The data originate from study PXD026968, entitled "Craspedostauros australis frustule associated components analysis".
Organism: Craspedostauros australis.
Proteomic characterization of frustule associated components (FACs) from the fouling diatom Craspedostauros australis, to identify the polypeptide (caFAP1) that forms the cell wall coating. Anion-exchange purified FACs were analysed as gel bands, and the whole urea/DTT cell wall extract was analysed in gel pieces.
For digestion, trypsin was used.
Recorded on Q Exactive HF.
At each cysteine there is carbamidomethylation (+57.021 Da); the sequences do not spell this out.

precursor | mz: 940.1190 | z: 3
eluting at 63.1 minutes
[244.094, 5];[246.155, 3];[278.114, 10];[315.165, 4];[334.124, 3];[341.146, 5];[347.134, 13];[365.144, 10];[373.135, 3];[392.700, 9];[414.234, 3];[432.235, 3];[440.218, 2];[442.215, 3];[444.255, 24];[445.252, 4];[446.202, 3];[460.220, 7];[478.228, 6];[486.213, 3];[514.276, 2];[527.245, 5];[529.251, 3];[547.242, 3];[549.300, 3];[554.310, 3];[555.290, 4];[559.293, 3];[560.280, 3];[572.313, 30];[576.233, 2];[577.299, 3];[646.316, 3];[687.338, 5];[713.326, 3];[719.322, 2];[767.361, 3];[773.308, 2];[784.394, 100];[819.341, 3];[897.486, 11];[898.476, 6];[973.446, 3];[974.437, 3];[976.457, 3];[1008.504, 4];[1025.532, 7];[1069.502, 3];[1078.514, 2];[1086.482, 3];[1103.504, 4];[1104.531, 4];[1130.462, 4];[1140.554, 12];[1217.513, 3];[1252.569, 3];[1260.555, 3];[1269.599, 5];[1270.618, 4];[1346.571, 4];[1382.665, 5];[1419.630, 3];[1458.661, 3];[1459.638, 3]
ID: YNSIVSPDNLWM[Oxidation]LEDQLPDQPTAR
Confidence in the match: 98%
PTMs: oxidation on M12
Elemental formula: C123H188N32O42S
Calculated mass: 2817.3280 Da
Precursor mass error: +2.6 ppm
Bonds covered: 13 of 23
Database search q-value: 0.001
Species: Craspedostauros australis
Residues whose order the peaks leave open: Y1-N2, S6-L13, P21-T22, A23-R24
Identified fragments:
244.09,int DQ
246.16,y2
278.11,b2
315.17,int NSI
341.15,int PDQ
347.13,b3-18
365.14,b3
373.14,int EDQ
392.70,y7^2
414.23,int NSIV
444.26,y4
460.22,b4-18
478.23,b4
549.30,a5
555.29,y5-17
559.29,b5-18
572.31,y5
577.30,b5
646.32,b6-18
687.34,y6
767.36,y7-17
784.39,y7
897.49,y8
1008.50,y9-17
1025.53,y9
1069.50,y18-17^2
1140.55,y10
1252.57,y11-17
1269.60,y11
1419.63,b12-17